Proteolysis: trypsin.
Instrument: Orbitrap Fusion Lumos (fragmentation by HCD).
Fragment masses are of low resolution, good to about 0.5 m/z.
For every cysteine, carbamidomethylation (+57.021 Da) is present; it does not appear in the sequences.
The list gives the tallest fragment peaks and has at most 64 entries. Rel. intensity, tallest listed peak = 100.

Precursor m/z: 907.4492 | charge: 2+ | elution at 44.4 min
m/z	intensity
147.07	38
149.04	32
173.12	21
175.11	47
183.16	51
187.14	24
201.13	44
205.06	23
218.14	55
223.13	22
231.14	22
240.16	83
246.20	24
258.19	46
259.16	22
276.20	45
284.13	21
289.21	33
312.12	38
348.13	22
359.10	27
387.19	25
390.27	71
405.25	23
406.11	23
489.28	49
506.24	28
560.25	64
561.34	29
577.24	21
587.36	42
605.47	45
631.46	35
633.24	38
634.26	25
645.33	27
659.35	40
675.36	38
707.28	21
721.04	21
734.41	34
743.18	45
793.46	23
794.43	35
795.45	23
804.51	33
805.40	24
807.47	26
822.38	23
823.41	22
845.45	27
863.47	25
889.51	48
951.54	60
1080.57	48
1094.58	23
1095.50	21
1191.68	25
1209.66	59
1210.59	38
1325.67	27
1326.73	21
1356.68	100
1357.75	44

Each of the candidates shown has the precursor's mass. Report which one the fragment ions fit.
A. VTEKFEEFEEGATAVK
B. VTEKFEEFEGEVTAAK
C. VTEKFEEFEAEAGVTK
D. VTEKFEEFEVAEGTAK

(B)
Ion types: b and y; matched: 17 for A, 19 for B, 15 for C and 15 for D.

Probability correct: 0.99
Assignments: 147.07 y1+, 173.12 a2+, 183.16 b2-H2O+, 201.13 b2+, 218.14 y2+, 289.21 y3+, 312.12 b3-H2O+, 390.27 y4+, 489.28 y5+, 587.36 b5-H2O+, 605.47 y11++ or b5+, 675.36 y7+, 734.41 b6+, 743.18 y13++, 804.51 y8+, 807.47 y14++, 845.45 b7-H2O+, 863.47 b7+, 951.54 y9+, 1080.57 y10+, 1191.68 y11-H2O+, 1209.66 y11+, 1210.59 y11+ 13C, 1325.67 b11+, 1326.73 b11+ 13C, 1356.68 y12+, 1357.75 y12+ 13C